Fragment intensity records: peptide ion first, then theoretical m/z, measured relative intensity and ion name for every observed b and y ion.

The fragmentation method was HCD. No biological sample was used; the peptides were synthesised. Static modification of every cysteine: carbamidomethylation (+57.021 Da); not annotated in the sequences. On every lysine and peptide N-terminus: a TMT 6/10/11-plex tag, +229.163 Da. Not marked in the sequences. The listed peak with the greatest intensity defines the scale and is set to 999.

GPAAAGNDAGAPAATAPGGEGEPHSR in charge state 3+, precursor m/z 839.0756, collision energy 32
175.119 20 y1
262.151 20 y2
287.192 10 b1
455.282 50 b3
496.263 200 y4
511.736 270 y10 2+
526.319 190 b4
547.255 40 y11 2+
597.356 180 b5
625.305 10 y5
633.297 10 y13 2+
654.377 70 b6
682.327 80 y6
717.342 140 y15 2+
752.861 10 y16 2+
768.420 70 b7
868.391 40 y8
883.447 150 b8
925.412 90 y9
954.484 100 b9
1011.506 200 b10
1022.465 999 y10
1082.543 839 b11
1093.502 170 y11
1194.550 180 y12
1250.633 30 b13
1265.587 100 y13
1321.670 30 b14
1336.624 40 y14
1422.718 20 b15
1433.677 280 y15
1493.755 40 b16
1561.735 20 y17

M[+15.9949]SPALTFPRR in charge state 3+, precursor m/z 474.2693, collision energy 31
175.119 889 y1
214.640 360 y3 2+
288.174 300 y4 2+
331.220 40 y2
338.698 360 y5 2+
377.206 60 b1
395.240 190 y6 2+
428.273 869 y3
430.759 20 y7 2+
464.238 260 b2
479.285 999 y8 2+
522.801 509 y9 2+
575.341 280 y4
623.844 100 b9 2+
632.328 829 b4
676.389 320 y5
745.412 190 b5
789.473 70 y6
846.459 110 b6
860.510 20 y7
957.563 20 y8
993.528 20 b7
1044.595 20 y9

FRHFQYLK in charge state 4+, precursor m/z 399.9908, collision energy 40
224.138 20 b3 3+
267.173 110 b2 2+
315.847 20 b5 3+
335.703 290 b3 2+
376.276 999 y1
377.239 30 b1
409.237 210 b4 2+
473.266 260 b5 2+
489.360 210 y2
533.340 190 b2
652.423 30 y3
670.399 30 b3
817.467 40 b4
945.526 20 b5

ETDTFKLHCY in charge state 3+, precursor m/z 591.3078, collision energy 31
182.081 10 y1
342.112 180 y2
359.213 20 b1
460.260 10 b2
475.260 10 y5 2+
479.171 100 y3
575.287 150 b3
590.834 999 b6 2+
592.255 20 y4
599.318 60 y7 2+
647.376 799 b7 2+
676.335 70 b4
715.906 330 b8 2+
823.404 20 b5
949.513 10 y5

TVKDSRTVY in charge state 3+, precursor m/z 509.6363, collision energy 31
182.081 90 y1
281.150 30 y2
331.218 20 b1
394.276 50 b3 2+
430.286 20 b2
451.789 999 b4 2+
495.305 180 b5 2+
549.311 20 y7 2+
573.356 10 b6 2+
598.845 50 y8 2+
625.330 669 y5
673.414 20 b8 2+

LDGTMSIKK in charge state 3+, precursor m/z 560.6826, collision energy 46
343.254 470 b1
367.270 40 y2 2+
376.276 949 y1
423.812 50 y3 2+
458.281 999 b2
467.328 100 y4 2+
515.303 260 b3
532.849 60 y5 2+
583.373 50 y6 2+
611.883 230 y7 2+
616.350 500 b4
669.397 100 y8 2+
733.534 200 y2
747.391 320 b5
834.423 509 b6
846.618 70 y3
933.650 110 y4
947.507 150 b7

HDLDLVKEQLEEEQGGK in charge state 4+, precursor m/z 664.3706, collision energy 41
217.152 40 y2 2+
241.632 60 b2 2+
298.174 60 b3 2+
355.687 400 b4 2+
367.229 140 b1
376.276 240 y1
412.229 120 b5 2+
427.264 60 b7 3+
433.297 300 y2
470.278 20 b8 3+
482.256 320 b2
490.319 999 y3
595.340 60 b3
618.377 260 y4
640.392 290 b7 2+
704.914 390 b8 2+
710.367 799 b4
747.420 120 y5
768.943 420 b9 2+
823.451 290 b5
825.485 160 b10 2+
876.462 90 y6
890.006 170 b11 2+
922.520 110 b6
954.528 100 b12 2+
1005.505 50 y7

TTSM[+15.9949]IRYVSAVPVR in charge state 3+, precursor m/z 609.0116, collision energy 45
175.119 999 y1
186.124 20 y3 2+
271.176 20 y5 2+
274.187 40 y2
331.218 110 b1
371.240 290 y3
432.266 110 b2
470.309 70 y4
519.298 230 b3
523.809 20 y9 2+
541.346 120 y5
580.351 70 y10 2+
628.378 290 y6
642.845 30 b9 2+
666.333 70 b4
678.363 30 b10 2+
727.446 160 y7
779.417 20 b5
890.509 180 y8

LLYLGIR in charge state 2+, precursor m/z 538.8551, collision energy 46
175.119 979 y1
288.203 60 y2
343.254 799 b1
345.224 200 y3
456.338 999 b2
458.309 150 y4
619.402 849 b3
621.372 130 y5
732.486 190 b4
734.456 190 y6
789.507 260 b5

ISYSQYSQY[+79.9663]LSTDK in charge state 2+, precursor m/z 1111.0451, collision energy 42
343.254 569 b1
376.276 999 y1
430.286 559 b2
491.303 180 y2
592.350 170 y3
593.350 300 b3
679.382 290 y4
680.382 300 b4
792.466 130 y5
808.440 330 b5
971.504 140 b6
1058.536 80 b7
1186.594 70 b8

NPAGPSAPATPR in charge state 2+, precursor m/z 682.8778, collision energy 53
175.119 320 y1
272.172 350 y2
344.213 999 b1
373.219 30 y3
427.230 40 y9 2+
441.266 200 b2
444.257 10 y4
512.303 270 b3
541.309 160 y5
569.324 300 b4
612.346 50 y6
699.378 20 y7
753.409 80 b6
796.431 70 y8
824.446 40 b7
853.453 40 y9
924.490 20 y10
1021.543 30 y11

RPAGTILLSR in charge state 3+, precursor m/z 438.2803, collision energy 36
175.119 909 y1
188.121 10 y3 2+
193.639 250 b1 2+
244.663 40 y4 2+
262.151 230 y2
277.684 30 b3 2+
301.205 10 y5 2+
306.195 50 b4 2+
356.719 270 b5 2+
375.235 609 y3
386.271 80 b1
413.261 679 b6 2+
464.285 50 y9 2+
469.803 949 b7 2+
488.319 999 y4
526.345 290 b8 2+
569.861 160 b9 2+
601.403 330 y5
611.383 50 b4
702.451 80 y6
712.430 110 b5
759.472 180 y7
825.514 210 b6
830.509 80 y8
927.562 310 y9
938.598 170 b7